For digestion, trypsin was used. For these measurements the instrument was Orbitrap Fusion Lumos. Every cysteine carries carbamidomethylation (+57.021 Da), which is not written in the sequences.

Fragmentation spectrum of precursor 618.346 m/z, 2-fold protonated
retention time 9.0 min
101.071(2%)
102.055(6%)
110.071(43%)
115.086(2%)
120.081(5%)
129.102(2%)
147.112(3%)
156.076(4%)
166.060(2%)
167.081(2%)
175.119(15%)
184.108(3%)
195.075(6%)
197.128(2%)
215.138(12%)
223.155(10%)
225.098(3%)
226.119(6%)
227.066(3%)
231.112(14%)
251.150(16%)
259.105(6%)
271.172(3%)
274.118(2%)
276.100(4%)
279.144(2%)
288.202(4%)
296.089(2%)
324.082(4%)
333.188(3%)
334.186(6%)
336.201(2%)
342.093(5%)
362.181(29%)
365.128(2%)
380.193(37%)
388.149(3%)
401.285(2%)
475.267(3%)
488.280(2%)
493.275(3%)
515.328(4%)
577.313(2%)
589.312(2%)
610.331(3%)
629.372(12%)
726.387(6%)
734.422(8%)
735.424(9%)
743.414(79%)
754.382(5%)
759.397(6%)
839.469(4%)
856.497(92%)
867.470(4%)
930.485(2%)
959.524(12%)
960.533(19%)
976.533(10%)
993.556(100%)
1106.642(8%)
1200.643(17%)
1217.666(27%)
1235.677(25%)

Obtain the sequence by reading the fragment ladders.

Precursor neutral mass is 1234.677 Da (m/z 618.346, charge state 2+).

In the y series, reading runs from the C-terminus and begins at water plus a proton (19.018):
y1 175.119: +156.101 = R
y2 288.202: +113.083 = L/I
y3 401.285: +113.083 = L/I
y4 515.328: +114.043 = N
y5 629.372: +114.044 = N
y6 743.414: +114.042 = N
y7 856.497: +113.083 = L/I
y8 993.556: +137.059 = H
y9 1106.642: +113.086 = L/I
Spacing between the final y ion and MH+: 129.04 = E

The b-ion series, read from the N-terminus, with a start of 1.007 (one proton):
b? 380.193: +379.186 = an unassigned stretch
b? 493.275: +113.082 = L/I

The matched peptide is ELHLNNNLLR, calculated mass 1234.678 Da. Telling L from I takes more than these masses.

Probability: 99%
Peaks accounted for:
m/z 993.556: y8+
m/z 856.497: y7+
m/z 743.414: y6+
m/z 110.071: immonium H
m/z 380.193: b3+
m/z 362.181: b3-H2O+
m/z 1235.677: precursor+
m/z 251.150: internal LH
m/z 175.119: y1+
m/z 629.372: y5+
m/z 215.138: a2+
m/z 223.155: internal LH-CO
m/z 976.533: y8-NH3+
m/z 1106.642: y9+
m/z 726.387: y6-NH3+
m/z 102.055: a1+
m/z 288.202: y2+
m/z 515.328: y4+
m/z 839.469: y7-NH3+
m/z 475.267: b4-H2O+
m/z 493.275: b4+
m/z 271.172: y2-NH3+
m/z 589.312: b5-H2O+
m/z 401.285: y3+
m/z 930.485: b8-H2O+